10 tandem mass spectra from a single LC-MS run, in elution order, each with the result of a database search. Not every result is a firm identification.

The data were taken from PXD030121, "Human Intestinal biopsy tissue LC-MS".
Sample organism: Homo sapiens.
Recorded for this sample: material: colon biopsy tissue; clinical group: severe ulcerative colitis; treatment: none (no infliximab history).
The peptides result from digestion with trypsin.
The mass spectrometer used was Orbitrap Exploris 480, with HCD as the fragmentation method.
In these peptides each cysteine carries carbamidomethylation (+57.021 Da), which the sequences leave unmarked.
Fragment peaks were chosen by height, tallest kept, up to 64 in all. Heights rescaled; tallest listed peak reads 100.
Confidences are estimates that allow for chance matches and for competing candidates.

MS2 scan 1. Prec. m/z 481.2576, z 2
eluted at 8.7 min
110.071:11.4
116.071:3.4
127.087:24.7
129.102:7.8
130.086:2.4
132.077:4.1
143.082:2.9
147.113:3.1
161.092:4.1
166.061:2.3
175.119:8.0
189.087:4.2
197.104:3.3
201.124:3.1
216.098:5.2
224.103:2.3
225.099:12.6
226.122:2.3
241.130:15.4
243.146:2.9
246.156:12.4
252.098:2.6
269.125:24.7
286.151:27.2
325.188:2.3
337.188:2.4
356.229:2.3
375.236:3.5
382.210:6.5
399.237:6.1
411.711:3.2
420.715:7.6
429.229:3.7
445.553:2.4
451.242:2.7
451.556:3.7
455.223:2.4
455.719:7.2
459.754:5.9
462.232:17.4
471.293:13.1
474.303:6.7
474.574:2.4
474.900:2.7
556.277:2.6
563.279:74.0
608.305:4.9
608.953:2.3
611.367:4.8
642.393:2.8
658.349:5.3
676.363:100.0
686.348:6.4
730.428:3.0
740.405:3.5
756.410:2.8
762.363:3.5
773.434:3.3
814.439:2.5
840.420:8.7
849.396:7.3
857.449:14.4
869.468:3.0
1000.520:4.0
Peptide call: NK(+43.01)LTSEAR
Probability: 0.85
Formula: C38H68N14O15
Source protein: Myeloid cell nuclear differentiation antigen (MNDA, P41218)
Fragment assignments:
676.363	y6
563.279	y5
286.151	b2
269.125	b2-NH3
462.232	y4
246.156	y2
175.119	y1
382.210	b3-NH3
399.237	b3
658.349	y6-H2O
189.087	TS internal
161.092	TS-CO internal

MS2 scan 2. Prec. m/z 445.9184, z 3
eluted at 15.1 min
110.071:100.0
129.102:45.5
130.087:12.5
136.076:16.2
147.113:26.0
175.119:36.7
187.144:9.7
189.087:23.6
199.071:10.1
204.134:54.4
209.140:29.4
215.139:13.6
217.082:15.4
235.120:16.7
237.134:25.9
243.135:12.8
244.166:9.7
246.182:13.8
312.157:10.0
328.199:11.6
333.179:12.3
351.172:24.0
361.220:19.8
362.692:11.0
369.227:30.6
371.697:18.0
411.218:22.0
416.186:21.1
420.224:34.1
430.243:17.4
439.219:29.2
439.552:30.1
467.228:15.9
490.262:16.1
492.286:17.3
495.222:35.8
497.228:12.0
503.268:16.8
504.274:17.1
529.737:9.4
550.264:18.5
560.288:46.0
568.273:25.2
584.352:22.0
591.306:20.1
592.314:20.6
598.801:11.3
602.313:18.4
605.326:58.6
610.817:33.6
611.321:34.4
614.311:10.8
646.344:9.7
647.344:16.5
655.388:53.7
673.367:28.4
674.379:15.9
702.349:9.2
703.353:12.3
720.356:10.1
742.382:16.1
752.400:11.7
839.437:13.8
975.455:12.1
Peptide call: QE(-18.01)LNTIASKPPR
Probability: 0.70
Competing matches: QELNT(-18.01)IASKPPR (0.15)
Source protein: Integrin alpha-M (ITGAM, P11215)
Fragment assignments for the first candidate:
655.388	y6
175.119	y1
369.227	y3
568.273	b5
584.352	y5
550.264	b5-H2O
492.286	y9²⁺
467.228	b4
839.437	b8
752.400	b7
328.199	y6²⁺

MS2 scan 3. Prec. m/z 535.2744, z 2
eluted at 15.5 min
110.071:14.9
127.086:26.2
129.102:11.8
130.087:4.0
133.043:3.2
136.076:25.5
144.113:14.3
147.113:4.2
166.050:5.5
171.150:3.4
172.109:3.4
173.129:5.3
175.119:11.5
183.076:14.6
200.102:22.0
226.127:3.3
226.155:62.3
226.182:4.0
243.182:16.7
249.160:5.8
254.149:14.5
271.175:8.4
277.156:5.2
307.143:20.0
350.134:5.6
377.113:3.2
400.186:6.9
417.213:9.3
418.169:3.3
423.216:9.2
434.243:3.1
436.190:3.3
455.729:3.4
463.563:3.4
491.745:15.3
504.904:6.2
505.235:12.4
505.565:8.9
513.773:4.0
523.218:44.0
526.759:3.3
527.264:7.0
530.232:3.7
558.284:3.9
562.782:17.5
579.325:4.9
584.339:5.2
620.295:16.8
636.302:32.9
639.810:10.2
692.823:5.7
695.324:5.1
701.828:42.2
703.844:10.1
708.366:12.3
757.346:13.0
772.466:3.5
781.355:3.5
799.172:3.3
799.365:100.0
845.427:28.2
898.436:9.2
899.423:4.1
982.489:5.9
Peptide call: K(+43.01)VYLSECK
Probability: 0.90
Formula: C46H76N12O15S
Source protein: Plasminogen (PLG, P00747)
Fragment assignments:
799.365	y6
523.218	y4
636.302	y5
136.076	imm Y
307.143	y2
243.182	a2
254.149	b2-NH3
144.113	a1
129.102	y1-H2O
417.213	b3-NH3
898.436	y7
271.175	b2
400.186	y6²⁺
249.160	YL-CO internal
277.156	YL internal
147.113	y1
130.087	y1-NH3
781.355	y6-H2O
418.169	y3-H2O
436.190	y3
526.759	precursor-NH3²⁺
377.113	SEC internal
133.043	imm C(cam)
434.243	b3

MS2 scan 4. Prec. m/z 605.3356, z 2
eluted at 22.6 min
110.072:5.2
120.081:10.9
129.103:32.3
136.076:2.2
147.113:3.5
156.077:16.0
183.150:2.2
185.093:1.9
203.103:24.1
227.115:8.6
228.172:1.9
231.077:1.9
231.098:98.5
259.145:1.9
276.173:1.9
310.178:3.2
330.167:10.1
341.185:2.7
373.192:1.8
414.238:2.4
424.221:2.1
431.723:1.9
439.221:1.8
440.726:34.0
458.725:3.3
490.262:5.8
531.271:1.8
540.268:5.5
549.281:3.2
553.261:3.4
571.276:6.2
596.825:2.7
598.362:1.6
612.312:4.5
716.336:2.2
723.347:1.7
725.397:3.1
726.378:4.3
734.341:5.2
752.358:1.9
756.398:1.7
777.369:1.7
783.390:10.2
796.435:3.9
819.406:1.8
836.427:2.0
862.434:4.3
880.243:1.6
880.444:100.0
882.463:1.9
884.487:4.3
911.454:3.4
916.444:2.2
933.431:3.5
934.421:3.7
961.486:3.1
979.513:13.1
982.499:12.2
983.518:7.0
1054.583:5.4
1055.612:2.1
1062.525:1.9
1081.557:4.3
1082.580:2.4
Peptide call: KVADALTNAVAH
Probability: 0.99
Formula: C52H88N16O17
Source protein: Hemoglobin subunit alpha (HBA1, P69905)
Fragment assignments:
156.077	y1
982.499	y10
227.115	y2
110.072	imm H
612.312	y6
884.487	b9
796.435	y8
911.454	y9
725.397	y7
596.825	precursor-NH3²⁺
414.238	b4
228.172	b2
598.362	b6

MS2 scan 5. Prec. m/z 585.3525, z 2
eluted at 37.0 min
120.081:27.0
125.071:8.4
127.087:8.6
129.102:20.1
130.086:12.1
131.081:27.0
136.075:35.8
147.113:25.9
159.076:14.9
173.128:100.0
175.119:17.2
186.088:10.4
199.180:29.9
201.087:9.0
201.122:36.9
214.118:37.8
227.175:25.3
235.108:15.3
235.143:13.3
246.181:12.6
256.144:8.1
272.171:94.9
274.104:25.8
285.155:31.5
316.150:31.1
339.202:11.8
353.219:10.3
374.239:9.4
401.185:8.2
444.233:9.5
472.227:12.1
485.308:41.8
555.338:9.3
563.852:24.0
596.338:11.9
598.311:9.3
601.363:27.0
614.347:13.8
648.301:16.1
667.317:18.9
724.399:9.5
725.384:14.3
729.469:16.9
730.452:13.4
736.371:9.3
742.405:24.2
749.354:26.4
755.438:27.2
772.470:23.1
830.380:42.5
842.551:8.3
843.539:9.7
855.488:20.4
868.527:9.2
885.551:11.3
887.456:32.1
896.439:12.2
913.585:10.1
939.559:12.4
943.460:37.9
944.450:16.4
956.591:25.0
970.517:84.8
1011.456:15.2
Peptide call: VNALK(+43.01)NLQVK
Probability: 0.90
Formula: C51H92N16O15
Source protein: Nucleosome assembly protein 1-like 1 (NAP1L1, P55209)
Fragment assignments:
214.118	b2
285.155	b3
755.438	y6-NH3
601.363	y5
147.113	y1
956.591	y8
772.470	y6
129.102	y1-H2O
246.181	y2
939.559	y8-NH3
130.086	y1-NH3
885.551	y7
374.239	y3
868.527	y7-NH3

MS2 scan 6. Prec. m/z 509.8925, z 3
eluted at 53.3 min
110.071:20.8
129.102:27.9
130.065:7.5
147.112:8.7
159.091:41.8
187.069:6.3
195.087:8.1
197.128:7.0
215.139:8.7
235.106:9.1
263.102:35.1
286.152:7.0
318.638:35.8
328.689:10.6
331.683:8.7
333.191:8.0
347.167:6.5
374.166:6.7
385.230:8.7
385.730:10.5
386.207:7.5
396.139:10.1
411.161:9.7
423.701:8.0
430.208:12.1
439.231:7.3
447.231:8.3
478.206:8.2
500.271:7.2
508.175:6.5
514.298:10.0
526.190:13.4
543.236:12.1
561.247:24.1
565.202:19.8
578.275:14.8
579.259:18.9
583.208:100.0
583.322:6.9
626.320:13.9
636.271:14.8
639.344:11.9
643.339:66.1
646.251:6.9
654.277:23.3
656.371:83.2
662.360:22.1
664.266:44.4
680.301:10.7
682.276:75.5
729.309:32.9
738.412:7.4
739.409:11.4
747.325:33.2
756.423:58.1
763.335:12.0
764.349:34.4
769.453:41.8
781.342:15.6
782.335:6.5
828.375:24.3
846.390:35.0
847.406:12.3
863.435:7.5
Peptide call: no reliable match

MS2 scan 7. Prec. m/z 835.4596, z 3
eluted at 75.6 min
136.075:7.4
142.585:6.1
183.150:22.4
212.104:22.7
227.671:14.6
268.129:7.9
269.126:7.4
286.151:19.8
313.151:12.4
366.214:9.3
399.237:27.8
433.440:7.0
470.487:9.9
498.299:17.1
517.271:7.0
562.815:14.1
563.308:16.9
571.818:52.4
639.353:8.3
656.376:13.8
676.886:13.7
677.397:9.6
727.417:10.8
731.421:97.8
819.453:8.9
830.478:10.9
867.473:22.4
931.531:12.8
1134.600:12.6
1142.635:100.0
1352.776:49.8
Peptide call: (+43.01)-NKLVGTPNPSTPLPNTVPQFIAR
Probability: 0.70
Competing matches: NK(+43.01)LVGTPNPSTPLPNTVPQFIAR (0.15)
Source protein: RNA-binding protein with multiple splicing (RBPMS, Q93062)
Fragment assignments for the first candidate:
1142.635	y10
731.421	y6
571.818	y10²⁺
1352.776	y12
399.237	b3
212.104	PN internal
867.473	b8
286.151	b2
498.299	b4
563.308	y10-NH3²⁺
562.815	y10-H2O²⁺
656.376	b6
676.886	y12²⁺
931.531	y8
1134.600	b11-H2O
313.151	TPN internal
830.478	y7
727.417	y13²⁺
366.214	y6²⁺
819.453	y15²⁺
639.353	b6-NH3
269.126	b2-NH3
517.271	b10-H2O²⁺

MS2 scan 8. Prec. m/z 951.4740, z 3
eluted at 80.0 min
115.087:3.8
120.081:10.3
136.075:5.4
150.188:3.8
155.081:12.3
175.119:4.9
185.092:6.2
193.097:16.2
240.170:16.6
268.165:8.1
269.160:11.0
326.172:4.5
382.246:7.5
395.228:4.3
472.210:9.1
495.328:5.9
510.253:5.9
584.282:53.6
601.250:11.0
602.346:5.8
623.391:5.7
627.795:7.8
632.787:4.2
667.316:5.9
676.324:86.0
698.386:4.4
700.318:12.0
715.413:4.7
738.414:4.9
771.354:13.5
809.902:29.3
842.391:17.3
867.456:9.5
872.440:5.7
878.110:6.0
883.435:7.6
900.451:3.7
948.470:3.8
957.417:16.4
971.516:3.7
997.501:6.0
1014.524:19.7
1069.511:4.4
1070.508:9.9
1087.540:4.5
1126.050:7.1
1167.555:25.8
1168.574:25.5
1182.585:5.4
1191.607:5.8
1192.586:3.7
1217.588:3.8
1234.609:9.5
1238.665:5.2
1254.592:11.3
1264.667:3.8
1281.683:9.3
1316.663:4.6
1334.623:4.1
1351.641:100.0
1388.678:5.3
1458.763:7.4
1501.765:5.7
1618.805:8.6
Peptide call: GYPK(+43.01)LLQDEFPGIPSPLDAAVECHR
Probability: 0.65
Competing matches: (+43.01)-GYPKLLQDEFPGIPSPLDAAVECHR (0.10)
Fragment assignments for the first candidate:
1351.641	y12
676.324	y12²⁺
584.282	y10²⁺
809.902	y15²⁺
1167.555	y10
842.391	y7
957.417	y8
193.097	a2
771.354	y6
155.081	PG internal
700.318	y5
1254.592	y11
601.250	y4
269.160	PK(+43.01) internal
120.081	imm F
1070.508	y9
1234.609	b10
472.210	y3
1618.805	y15
268.165	PGI internal
627.795	y11²⁺
883.435	y16²⁺
382.246	PK(+43.01)L internal
1126.050	y20²⁺
185.092	PS internal
997.501	b18-NH3²⁺
878.110	y23³⁺
495.328	PK(+43.01)LL internal
510.253	PSPLD internal
667.316	y12-H2O²⁺
623.391	PK(+43.01)LLQ internal
1501.765	b13
1182.585	y21²⁺
136.075	imm Y
1388.678	b12
738.414	PK(+43.01)LLQD internal
175.119	y1
715.413	b6
1316.663	y23²⁺
1087.540	b9
326.172	PLD internal
698.386	b6-NH3
1069.511	y19²⁺
395.228	IPSP internal
1334.623	y12-NH3
1217.588	b10-NH3

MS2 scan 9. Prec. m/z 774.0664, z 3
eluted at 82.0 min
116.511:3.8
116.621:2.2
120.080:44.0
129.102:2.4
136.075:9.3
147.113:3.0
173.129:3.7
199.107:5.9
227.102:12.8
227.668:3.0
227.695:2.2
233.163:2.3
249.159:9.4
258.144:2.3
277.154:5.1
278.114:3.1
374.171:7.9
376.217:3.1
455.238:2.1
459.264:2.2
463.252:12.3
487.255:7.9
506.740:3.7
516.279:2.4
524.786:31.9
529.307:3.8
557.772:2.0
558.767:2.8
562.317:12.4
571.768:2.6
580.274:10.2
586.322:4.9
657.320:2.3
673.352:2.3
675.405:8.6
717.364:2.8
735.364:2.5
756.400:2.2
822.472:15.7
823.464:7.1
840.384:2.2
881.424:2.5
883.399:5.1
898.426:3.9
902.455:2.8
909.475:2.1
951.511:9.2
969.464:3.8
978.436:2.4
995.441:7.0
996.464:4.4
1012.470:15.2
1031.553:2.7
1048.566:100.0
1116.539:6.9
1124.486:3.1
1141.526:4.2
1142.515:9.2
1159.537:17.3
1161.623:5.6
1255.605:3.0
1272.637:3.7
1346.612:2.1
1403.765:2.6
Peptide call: LYGEK(+43.01)TYNFLPEFLVSTQK
Probability: 0.45
Competing matches: (+43.01)-LYGEKTYNFLPEFLVSTQK (0.05)
Fragment assignments for the first candidate:
1048.566	y9
120.080	imm F
524.786	y9²⁺
1159.537	b9
822.472	y7
1012.470	b8
227.102	PE internal
562.317	y5
463.252	y4
580.274	b9²⁺
249.159	a2
136.075	imm Y
951.511	y8
1142.515	b9-NH3
675.405	y6
487.255	FLPE internal
374.171	PEF internal
995.441	b8-NH3
199.107	PE-CO internal
277.154	b2
586.322	PEFLV internal
1141.526	b9-H2O
898.426	b7
506.740	b8²⁺
1272.637	b10
278.114	YN internal
376.217	y3
147.113	y1
1255.605	b10-NH3
717.364	b6-H2O
735.364	b6
129.102	y1-H2O
516.279	y9-NH3²⁺
258.144	y2-NH3
673.352	PEFLVS internal

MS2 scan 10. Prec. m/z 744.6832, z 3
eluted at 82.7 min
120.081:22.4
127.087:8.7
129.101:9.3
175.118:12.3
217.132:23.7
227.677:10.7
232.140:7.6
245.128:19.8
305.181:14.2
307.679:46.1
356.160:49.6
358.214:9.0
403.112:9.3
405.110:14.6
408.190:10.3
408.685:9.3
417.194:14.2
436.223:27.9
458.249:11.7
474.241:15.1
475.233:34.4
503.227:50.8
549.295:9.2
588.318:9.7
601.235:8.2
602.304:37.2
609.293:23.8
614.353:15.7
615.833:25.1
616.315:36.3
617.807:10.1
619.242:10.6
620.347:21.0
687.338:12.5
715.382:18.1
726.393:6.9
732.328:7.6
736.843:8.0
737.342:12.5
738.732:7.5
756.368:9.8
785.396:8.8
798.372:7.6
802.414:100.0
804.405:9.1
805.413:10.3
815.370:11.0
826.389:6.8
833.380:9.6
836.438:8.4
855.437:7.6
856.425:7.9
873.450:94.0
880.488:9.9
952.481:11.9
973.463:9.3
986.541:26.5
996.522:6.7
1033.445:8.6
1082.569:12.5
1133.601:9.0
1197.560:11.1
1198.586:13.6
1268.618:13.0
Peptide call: K(+43.01)ADCTITMADSDFLALMTGK
Probability: 0.85
Formula: C93H154N24O33S3
Source protein: Sterol carrier protein 2 (SCP2, P22307)
Fragment assignments:
436.223	y4
120.081	imm F
620.347	y6
417.194	b7²⁺
305.181	y3
1268.618	y12
1082.569	y10
1197.560	y11
815.370	b7-H2O
619.242	b5
408.190	b7-H2O²⁺
880.488	y8
833.380	b7
408.685	b7-NH3²⁺
129.101	y1-H2O
358.214	y7-H2O²⁺
601.235	b5-H2O
732.328	b6